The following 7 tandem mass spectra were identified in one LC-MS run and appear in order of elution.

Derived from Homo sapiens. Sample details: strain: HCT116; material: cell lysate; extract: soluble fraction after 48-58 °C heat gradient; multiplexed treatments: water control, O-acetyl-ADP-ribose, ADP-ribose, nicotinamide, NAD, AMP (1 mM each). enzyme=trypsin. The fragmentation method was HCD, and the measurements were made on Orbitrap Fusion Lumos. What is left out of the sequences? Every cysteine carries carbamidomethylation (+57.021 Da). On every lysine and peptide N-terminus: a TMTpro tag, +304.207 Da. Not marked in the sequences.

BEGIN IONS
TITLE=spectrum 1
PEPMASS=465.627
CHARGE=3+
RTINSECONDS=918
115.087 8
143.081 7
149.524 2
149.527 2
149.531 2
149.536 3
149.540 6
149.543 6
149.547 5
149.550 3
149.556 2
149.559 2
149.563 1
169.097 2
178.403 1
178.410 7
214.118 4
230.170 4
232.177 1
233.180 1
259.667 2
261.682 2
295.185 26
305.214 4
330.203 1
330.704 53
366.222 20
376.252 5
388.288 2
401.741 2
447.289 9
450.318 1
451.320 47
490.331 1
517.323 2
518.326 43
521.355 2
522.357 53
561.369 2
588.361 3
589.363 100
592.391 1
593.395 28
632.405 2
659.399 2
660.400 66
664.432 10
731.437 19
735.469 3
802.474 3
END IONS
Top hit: AAAAAAAAAK (prob. 0.99)
PTMs: only the fixed ones | Intensity explained: 71% | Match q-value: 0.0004
Ion assignments: internal-AA-28 (115.087) | internal-AA (143.081) | internal-AAA (214.118) | y2(2+) (261.682) | whole tag (305.214) | b1 (376.252) | b2 (447.289) | y1 (451.320) | a3 (490.331) | b3 (518.326) | y2 (522.357) | a4 (561.369) | b4 (589.363) | y3 (593.395) | a5 (632.405) | b5 (660.400) | y4 (664.432) | b6 (731.437) | y5 (735.469) | b7 (802.474)

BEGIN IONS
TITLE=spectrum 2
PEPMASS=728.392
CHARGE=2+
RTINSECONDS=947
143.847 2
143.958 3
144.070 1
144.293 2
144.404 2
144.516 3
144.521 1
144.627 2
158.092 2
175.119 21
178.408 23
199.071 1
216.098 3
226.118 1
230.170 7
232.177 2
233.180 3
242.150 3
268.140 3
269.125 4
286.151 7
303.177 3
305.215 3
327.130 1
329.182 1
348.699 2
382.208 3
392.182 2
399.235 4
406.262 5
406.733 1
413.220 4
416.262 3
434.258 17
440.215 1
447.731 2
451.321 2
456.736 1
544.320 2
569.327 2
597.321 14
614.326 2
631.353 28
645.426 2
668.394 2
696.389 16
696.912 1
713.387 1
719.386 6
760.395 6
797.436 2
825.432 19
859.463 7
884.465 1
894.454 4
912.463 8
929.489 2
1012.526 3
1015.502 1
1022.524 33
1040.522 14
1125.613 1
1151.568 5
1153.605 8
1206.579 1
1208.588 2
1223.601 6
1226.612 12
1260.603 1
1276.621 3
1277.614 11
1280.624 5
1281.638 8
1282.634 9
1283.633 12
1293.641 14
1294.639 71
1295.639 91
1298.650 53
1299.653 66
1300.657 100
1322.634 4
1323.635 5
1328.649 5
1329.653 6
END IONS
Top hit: EYVESQLQR (prob. 0.99)
PTMs: only the fixed ones | Intensity explained: 30% | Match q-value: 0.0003
Ion assignments: y1-17 (158.092) | y1 (175.119) | y2-17 (286.151) | y2 (303.177) | whole tag (305.215) | internal-SQL (329.182) | internal-YVE (392.182) | y3-17 (399.235) | a1 (406.262) | y3 (416.262) | b1 (434.258) | y4 (544.320) | a2 (569.327) | b2 (597.321) | y5-17 (614.326) | y5 (631.353) | a3 (668.394) | b3 (696.389) | prec-18(2+) (719.386) | y6 (760.395) | a4 (797.436) | b4 (825.432) | y7 (859.463) | a5 (884.465) | b5-18 (894.454) | b5 (912.463) | a6 (1012.526) | y8 (1022.524) | b6 (1040.522) | a7 (1125.613) | b7 (1153.605)

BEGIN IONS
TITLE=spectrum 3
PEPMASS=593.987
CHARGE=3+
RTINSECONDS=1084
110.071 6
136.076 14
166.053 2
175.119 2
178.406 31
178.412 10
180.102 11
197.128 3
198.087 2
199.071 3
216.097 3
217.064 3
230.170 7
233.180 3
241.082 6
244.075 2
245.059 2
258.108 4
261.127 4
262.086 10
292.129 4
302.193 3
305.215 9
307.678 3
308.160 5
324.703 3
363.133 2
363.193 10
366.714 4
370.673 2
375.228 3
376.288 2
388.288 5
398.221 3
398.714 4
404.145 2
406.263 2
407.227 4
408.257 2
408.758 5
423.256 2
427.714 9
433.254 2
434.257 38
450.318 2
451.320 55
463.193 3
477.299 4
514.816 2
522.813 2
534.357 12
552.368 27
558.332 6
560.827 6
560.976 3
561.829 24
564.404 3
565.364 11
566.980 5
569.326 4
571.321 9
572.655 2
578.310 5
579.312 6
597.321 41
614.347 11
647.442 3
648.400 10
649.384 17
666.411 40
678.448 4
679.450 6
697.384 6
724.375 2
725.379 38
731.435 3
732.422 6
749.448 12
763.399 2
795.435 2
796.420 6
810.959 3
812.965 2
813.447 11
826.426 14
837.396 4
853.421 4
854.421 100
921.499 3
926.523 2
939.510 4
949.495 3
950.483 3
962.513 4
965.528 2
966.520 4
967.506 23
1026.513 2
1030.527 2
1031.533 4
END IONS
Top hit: EYQELM[Oxidation]NTK (prob. 0.99)
PTMs: oxidation on M6 | Intensity explained: 65% | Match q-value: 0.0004
Ion assignments: imm Y (136.076) | internal-NT-18 (198.087) | internal-NT (216.097) | internal-QE (258.108) | internal-LM[Oxidation] (261.127) | internal-M[Oxidation]N (262.086) | internal-YQ (292.129) | whole tag (305.215) | y3-18(2+) (324.703) | internal-M[Oxidation]NT (363.133) | y4-64(2+) (375.228) | y4-18(2+) (398.221) | y4-17(2+) (398.714) | a1 (406.263) | y4(2+) (407.227) | b1 (434.257) | y1 (451.320) | y2-18 (534.357) | y2 (552.368) | a2 (569.326) | prec-64(3+) (572.655) | b2-18 (579.312) | b2 (597.321) | y3-18 (648.400) | y3-17 (649.384) | y3 (666.411) | a3 (697.384) | b3 (725.379) | y4-64 (749.448) | y4-18 (795.435) | y4-17 (796.420) | y4 (813.447) | a4 (826.426) | b4-17 (837.396) | b4 (854.421) | y5 (926.523) | a5 (939.510) | b5-18 (949.495) | b5-17 (950.483) | b5 (967.506)

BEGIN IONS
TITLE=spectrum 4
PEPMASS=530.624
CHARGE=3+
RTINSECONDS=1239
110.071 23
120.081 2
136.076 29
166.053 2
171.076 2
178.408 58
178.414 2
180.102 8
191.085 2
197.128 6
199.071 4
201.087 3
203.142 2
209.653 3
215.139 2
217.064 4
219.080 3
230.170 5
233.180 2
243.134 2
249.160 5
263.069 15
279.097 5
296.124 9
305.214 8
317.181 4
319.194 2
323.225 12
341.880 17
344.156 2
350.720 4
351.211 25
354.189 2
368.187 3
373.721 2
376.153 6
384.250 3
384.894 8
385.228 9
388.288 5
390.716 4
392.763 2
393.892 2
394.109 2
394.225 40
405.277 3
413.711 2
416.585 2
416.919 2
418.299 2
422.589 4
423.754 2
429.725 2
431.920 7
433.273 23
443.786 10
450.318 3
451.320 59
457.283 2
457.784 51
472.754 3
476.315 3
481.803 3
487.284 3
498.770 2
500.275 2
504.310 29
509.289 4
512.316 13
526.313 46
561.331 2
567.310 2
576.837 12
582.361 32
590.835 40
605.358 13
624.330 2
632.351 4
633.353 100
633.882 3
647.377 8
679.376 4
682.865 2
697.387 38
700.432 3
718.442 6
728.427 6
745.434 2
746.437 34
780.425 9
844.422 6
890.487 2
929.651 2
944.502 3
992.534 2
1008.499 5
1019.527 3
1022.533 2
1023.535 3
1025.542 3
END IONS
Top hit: QAEIM[Oxidation]DMK (prob. 0.99)
PTMs: oxidation on M5 | Intensity explained: 40% | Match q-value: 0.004
Ion assignments: whole tag (305.214) | internal-IM[Oxidation]D (376.153) | internal-M[Oxidation]DM (394.109) | a1 (405.277) | y4-18(2+) (413.711) | b1 (433.273) | y1 (451.320) | a2 (476.315) | b2-17 (487.284) | b2 (504.310) | prec-64(3+) (509.289) | y2 (582.361) | a3 (605.358) | b3 (633.353) | y3-18 (679.376) | y3 (697.387) | a4 (718.442) | b4-18 (728.427) | b4 (746.437) | y4-64 (780.425) | y4 (844.422) | b6-64 (944.502) | b6 (1008.499)

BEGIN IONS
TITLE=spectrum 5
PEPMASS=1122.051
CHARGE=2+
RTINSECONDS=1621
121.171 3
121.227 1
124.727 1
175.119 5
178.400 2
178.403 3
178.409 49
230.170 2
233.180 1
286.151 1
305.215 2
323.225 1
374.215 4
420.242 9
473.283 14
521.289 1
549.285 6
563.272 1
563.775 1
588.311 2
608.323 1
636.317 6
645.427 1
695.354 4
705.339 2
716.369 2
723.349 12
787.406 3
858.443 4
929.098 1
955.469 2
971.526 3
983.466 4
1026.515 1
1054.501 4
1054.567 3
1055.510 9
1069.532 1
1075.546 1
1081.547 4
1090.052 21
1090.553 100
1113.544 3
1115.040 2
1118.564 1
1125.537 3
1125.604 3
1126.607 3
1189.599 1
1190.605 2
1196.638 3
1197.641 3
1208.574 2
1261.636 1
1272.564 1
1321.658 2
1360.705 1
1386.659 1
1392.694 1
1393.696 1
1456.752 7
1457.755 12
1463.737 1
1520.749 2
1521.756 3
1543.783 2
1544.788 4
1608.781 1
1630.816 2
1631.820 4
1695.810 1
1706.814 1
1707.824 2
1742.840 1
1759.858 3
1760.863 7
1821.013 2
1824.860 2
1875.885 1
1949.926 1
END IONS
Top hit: DESSPYAAM[Oxidation]LAAQDVAQR (prob. 0.99)
PTMs: oxidation on M9 | Intensity explained: 48% | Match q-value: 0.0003
Ion assignments: y1 (175.119) | y2-17 (286.151) | whole tag (305.215) | y3 (374.215) | b1 (420.242) | y4 (473.283) | a2 (521.289) | b2 (549.285) | y5 (588.311) | a3 (608.323) | b3 (636.317) | a4 (695.354) | b4-18 (705.339) | y6 (716.369) | b4 (723.349) | y7 (787.406) | y8 (858.443) | a6 (955.469) | y9 (971.526) | b6 (983.466) | b7 (1054.501) | y10-64 (1054.567) | prec-64(2+) (1090.052) | prec-17(2+) (1113.544) | y10 (1118.564) | b8 (1125.537) | y11-64 (1125.604) | y11-64 isotope (1126.607) | y11 (1189.599) | y11 isotope (1190.605) | y12-64 (1196.638) | y12-64 isotope (1197.641) | b9-64 (1208.574) | b9 (1272.564) | b10-64 (1321.658) | b11-64 (1392.694) | b11-64 isotope (1393.696) | y14-64 (1456.752) | y14-64 isotope (1457.755) | b12-64 (1463.737) | y14 (1520.749) | y14 isotope (1521.756) | y15-64 (1543.783) | y15-64 isotope (1544.788) | y16-64 (1630.816) | y16-64 isotope (1631.820) | b14-64 (1706.814) | b14-64 isotope (1707.824) | y17-64 (1759.858)

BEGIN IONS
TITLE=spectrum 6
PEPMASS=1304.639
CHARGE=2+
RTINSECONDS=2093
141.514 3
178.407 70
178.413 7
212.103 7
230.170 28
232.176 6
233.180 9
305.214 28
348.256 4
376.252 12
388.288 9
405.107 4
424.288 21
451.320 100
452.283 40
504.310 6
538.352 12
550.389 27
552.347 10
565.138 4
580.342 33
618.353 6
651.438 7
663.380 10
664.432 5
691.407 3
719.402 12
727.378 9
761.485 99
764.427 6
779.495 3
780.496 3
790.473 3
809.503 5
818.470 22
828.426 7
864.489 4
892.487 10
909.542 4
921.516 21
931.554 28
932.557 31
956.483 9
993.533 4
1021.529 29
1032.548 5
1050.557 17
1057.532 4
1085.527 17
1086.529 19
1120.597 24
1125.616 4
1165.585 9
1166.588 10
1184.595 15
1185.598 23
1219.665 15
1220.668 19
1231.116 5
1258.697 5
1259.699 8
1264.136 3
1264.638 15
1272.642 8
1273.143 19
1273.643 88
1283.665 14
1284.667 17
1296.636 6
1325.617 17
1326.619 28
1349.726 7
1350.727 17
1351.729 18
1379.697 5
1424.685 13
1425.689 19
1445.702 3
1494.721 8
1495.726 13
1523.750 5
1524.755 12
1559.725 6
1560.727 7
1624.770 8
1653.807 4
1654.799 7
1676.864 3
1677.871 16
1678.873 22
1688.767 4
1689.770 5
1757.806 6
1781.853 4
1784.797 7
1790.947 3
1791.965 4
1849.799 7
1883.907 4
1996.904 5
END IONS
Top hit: FQM[Oxidation]TQEVVCDECPNVK (prob. 0.99)
PTMs: oxidation on M3 | Intensity explained: 53% | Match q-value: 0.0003
Ion assignments: whole tag (305.214) | internal-CDE (405.107) | a1 (424.288) | y1 (451.320) | b1 (452.283) | y2 (550.389) | a2 (552.347) | internal-CDEC (565.138) | b2 (580.342) | b3-64 (663.380) | y3 (664.432) | b3 (727.378) | y4 (761.485) | b4-64 (764.427) | b4 (828.426) | b5-64 (892.487) | y5 (921.516) | b5 (956.483) | b6-64 (1021.529) | y6-18 (1032.548) | y6 (1050.557) | a6 (1057.532) | b6 (1085.527) | b6 isotope (1086.529) | b7-64 (1120.597) | y7 (1165.585) | b7-18 (1166.588) | b7 (1184.595) | b8-64 (1219.665) | b8-64 isotope (1220.668) | prec-64(2+) (1272.642) | prec-64(2+) isotope (1273.143) | b8 (1283.665) | b8 isotope (1284.667) | y8 (1325.617) | b9-64 (1379.697) | y9 (1424.685) | b9-18 (1425.689) | b10-64 (1494.721) | b10-64 isotope (1495.726) | y10 (1523.750)
Probable second peptide in the scan: AQGGTVLPTEPQSEEQLSK (2+), giving b2 (504.310) | y2 (538.352) | b4 (618.353) | y3 (651.438) | b5 (719.402) | y4 (779.495) | b6 (818.470) | b7 (931.554) | b10 (1258.697) | y9 (1349.726) | y12 (1676.864)

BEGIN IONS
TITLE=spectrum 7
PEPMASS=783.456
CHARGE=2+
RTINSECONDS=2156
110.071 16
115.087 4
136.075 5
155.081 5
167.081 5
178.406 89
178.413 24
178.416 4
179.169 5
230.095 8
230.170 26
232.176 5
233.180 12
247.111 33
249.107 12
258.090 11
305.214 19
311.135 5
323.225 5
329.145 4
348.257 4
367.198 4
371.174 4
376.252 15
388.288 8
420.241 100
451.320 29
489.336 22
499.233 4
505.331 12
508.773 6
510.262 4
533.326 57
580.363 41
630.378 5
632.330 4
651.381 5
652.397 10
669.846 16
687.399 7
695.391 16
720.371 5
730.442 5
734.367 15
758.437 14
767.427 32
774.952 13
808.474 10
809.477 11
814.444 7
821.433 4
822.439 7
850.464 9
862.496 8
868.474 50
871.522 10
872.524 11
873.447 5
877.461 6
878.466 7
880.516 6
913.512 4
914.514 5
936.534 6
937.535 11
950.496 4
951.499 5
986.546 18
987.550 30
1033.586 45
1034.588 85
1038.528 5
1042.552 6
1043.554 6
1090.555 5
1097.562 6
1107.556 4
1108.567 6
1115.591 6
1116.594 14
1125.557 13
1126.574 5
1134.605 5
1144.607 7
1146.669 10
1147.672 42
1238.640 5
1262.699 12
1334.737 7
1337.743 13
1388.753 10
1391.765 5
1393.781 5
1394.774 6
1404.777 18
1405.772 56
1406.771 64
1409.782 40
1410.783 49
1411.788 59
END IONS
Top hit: DLPGALDEK (prob. 0.99)
PTMs: only the fixed ones | Intensity explained: 26% | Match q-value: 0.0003
Ion assignments: whole tag (305.214) | b1 (420.241) | y1 (451.320) | a2 (505.331) | b2 (533.326) | y2 (580.363) | b3 (630.378) | b4 (687.399) | y3 (695.391) | a5 (730.442) | b5 (758.437) | y4 (808.474) | y4 isotope (809.477) | b6 (871.522) | y6 (936.534) | b7 (986.546) | y7 (1033.586) | b8 (1115.591) | y8 (1146.669)